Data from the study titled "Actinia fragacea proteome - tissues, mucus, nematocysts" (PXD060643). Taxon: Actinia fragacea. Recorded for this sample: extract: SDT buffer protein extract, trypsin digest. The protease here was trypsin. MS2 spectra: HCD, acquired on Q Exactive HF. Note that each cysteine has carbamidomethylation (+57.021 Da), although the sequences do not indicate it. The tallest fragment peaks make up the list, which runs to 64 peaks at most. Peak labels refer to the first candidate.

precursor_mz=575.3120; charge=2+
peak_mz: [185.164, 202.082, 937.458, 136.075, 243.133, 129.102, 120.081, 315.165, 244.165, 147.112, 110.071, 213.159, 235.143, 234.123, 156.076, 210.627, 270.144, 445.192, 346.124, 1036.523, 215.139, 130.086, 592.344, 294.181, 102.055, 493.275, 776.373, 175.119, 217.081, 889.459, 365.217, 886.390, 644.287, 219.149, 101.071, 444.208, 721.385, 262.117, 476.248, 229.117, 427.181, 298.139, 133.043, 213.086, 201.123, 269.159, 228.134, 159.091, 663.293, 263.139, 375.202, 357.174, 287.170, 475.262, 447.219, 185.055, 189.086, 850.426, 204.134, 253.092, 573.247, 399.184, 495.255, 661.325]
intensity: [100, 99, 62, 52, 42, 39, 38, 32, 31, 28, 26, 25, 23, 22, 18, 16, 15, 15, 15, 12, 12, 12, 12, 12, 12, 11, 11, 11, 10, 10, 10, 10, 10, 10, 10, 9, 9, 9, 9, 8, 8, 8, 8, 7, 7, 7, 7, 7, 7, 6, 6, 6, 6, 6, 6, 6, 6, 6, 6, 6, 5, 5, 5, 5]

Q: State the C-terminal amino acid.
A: Lysine [K].

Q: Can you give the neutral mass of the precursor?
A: Taking the proton mass 1.00728 off the m/z and then multiplying by 2 gives 1148.609 Da.

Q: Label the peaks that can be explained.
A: y1 147.11, y2 294.18, y3 365.22, y4 493.28, y5 592.34, y6 721.39, y7 850.43, y8 937.46, y9 1036.52, b2 213.16, y1-H2O 129.10, y1-NH3 130.09, y4-H2O 475.26, y4-NH3 476.25, a2 185.16, int. SEE 346.12, int. EVQ 357.17, int. VSEE 445.19, immonium Q 101.07, immonium E 102.06, immonium F 120.08

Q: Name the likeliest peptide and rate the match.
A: IVSEEVQAFK (99%)